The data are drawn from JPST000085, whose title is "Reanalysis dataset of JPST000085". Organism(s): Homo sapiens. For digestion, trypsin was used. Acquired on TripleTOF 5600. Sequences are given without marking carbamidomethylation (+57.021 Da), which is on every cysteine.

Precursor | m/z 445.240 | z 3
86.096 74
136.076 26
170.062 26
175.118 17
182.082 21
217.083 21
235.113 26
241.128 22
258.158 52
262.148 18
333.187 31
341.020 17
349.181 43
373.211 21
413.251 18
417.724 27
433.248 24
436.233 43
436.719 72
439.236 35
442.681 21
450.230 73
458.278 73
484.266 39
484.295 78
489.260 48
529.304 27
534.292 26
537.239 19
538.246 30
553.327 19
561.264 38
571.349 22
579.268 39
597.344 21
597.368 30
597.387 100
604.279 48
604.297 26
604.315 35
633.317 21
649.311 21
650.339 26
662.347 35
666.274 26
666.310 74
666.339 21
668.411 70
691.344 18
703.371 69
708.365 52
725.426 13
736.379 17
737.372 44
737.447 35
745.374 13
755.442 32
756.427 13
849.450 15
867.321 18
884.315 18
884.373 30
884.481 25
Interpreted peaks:
175.118,y1
262.148,y2
349.181,y3
450.230,y4
579.268,y5
666.310,y6
484.295,b4
597.368,b5
668.411,b6
755.442,b7
884.481,b8
561.264,y5-H2O
484.266,b9-H2O^2+
439.236,parent-H2O^3+
86.096,imm L/I
Assignment: IRVDLASETSSR
Estimated confidence: 99%
Elemental formula: C54H96N18O21
Share of listed intensity explained: 32%
Species: Homo sapiens
Neutral mass: 1332.698 Da
Residues whose order the peaks leave open: I1-D4